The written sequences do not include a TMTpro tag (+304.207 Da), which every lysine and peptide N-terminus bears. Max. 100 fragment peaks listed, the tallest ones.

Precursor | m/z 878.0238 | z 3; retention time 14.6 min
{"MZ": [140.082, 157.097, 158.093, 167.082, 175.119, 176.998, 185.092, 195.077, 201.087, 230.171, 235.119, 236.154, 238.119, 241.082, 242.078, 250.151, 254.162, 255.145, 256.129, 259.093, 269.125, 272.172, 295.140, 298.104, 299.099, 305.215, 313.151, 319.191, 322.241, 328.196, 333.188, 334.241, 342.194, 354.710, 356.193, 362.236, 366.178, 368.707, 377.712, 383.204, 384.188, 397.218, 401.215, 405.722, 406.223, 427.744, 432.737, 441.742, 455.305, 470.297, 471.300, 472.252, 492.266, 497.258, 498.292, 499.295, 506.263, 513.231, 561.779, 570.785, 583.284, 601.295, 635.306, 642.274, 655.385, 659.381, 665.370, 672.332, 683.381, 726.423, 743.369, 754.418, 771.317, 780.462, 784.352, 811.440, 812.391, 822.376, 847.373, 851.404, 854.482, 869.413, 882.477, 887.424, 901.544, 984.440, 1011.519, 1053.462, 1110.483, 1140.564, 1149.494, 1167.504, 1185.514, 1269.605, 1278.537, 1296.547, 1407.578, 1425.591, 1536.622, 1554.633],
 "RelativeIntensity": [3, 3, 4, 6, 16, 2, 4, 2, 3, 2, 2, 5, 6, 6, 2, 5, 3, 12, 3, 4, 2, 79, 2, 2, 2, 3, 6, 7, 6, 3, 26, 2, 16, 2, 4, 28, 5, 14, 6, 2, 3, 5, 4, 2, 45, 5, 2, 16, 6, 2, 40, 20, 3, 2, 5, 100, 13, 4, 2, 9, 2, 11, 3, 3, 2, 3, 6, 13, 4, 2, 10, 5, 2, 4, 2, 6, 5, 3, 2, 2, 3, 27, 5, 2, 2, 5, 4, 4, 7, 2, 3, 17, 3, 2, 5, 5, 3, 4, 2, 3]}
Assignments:
ion	m/z
y1	175.119
y2	272.172
y3	401.215
y4	472.252
y5	601.295
y6	672.332
y7	743.369
b1	362.236
b2	499.295
b2^2+	250.151
b4	683.381
b4^2+	342.194
b5	754.418
b5^2+	377.712
b6	811.440
b6^2+	406.223
b7	882.477
b7^2+	441.742
b8	1011.519
b8^2+	506.263
b9	1140.564
b9^2+	570.785
b10	1269.605
b10^2+	635.306
y1-17	158.093
y2-18	254.162
y2-17	255.145
y3-18	383.204
y3-17	384.188
y5-18	583.284
y8-98	812.391
y9-98	869.413
y10-98	984.440
b4-18	665.370
b4-18^2+	333.188
b5-18^2+	368.707
b6-18^2+	397.218
b7-18^2+	432.737
b8-18^2+	497.258
b9-18^2+	561.779
b14-98^2+	784.352
a1	334.241
a2	471.300
a4	655.385
a5	726.423
a7	854.482
internal PS-28	157.097
internal PS-18	167.082
internal PS	185.092
internal AE	201.087
internal HP	235.119
internal PSA-18	238.119
internal EE-18	241.082
internal PSA	256.129
internal EE	259.093
internal PSAG	313.151
internal PSAGAE	513.231
whole tag	305.215
Suggested sequence: GHPSAGAEEEGGS[Phospho]DGS[Phospho]AAEAEPR
Confidence in the match: 99%
Other contenders: none
Modifications: phosphorylation on S13 and phosphorylation on S16
Elemental formula: C93[13C]7H157N29[15N]2O48P2
Theoretical neutral mass: 2631.0448 Da
Cleavages seen: 16 of 22
Protein match: Eukaryotic translation initiation factor 3 subunit B (Eif3b, Q8JZQ9)
Position in protein: 108-130
Protein's organism: Mus musculus
Observed mass: 2631.050 Da
Residues whose order the peaks leave open: P3-S4, G11-S16

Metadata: The sample is from Mus musculus. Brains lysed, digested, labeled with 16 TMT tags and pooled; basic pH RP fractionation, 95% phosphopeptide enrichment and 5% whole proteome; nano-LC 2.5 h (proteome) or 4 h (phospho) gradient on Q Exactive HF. Experimental condition: material: brain. Proteolytic enzyme: trypsin. Acquisition details: instrument Q Exactive HF, fragmentation HCD.